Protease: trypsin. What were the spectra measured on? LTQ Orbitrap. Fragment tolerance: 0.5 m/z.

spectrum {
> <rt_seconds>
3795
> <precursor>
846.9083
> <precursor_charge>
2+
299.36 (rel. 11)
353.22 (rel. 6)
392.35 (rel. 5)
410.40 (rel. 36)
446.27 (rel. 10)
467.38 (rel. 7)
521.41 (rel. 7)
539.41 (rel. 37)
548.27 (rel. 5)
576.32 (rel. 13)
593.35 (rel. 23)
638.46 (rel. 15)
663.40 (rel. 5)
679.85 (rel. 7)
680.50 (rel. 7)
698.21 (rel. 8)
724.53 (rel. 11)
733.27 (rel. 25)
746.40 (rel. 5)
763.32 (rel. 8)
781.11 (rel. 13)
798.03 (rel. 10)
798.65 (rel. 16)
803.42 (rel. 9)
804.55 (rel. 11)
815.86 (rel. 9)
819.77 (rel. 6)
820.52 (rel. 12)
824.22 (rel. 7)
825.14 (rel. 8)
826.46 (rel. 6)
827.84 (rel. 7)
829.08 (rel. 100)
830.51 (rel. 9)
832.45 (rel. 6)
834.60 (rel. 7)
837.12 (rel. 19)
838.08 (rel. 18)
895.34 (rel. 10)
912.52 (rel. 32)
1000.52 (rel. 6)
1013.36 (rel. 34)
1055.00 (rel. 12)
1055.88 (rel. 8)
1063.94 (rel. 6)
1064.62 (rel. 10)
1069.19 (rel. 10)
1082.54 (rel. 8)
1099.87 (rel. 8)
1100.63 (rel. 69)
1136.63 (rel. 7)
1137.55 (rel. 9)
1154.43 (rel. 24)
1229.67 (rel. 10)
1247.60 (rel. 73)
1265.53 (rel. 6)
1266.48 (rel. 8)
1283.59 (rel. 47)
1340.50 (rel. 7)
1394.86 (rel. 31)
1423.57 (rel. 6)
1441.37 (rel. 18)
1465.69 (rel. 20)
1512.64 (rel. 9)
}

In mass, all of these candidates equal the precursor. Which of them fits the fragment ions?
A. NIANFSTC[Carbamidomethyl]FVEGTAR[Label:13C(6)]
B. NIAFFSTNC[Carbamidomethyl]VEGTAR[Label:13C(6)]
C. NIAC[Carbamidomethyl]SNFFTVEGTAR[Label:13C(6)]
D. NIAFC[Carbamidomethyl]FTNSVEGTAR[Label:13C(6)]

It is B, NIAFFSTNC[Carbamidomethyl]VEGTAR[Label:13C(6)].

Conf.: confident
Fragment assignments: b3 at 299.36 | y3 at 353.22 | y4-H2O at 392.35 | y4 at 410.40 | b4 at 446.27 | y5-H2O at 521.41 | y5 at 539.41 | b5-NH3 at 576.32 | b5 at 593.35 | y6 at 638.46 | b6-NH3 at 663.40 | b6 at 680.50 | y12^2+ at 698.21 | y13-H2O^2+ at 724.53 | y13^2+ at 733.27 | b7-H2O at 763.32 | y7 at 798.65 | b8 at 895.34 | y8 at 912.52 | y9 at 1013.36 | y10-H2O at 1082.54 | y10 at 1100.63 | b10-H2O at 1136.63 | b10-NH3 at 1137.55 | b10 at 1154.43 | y11-H2O at 1229.67 | y11 at 1247.60 | b11-H2O at 1265.53 | b11-NH3 at 1266.48 | b11 at 1283.59 | b12 at 1340.50 | y12 at 1394.86 | b13-H2O at 1423.57 | y13 at 1465.69 | b14 at 1512.64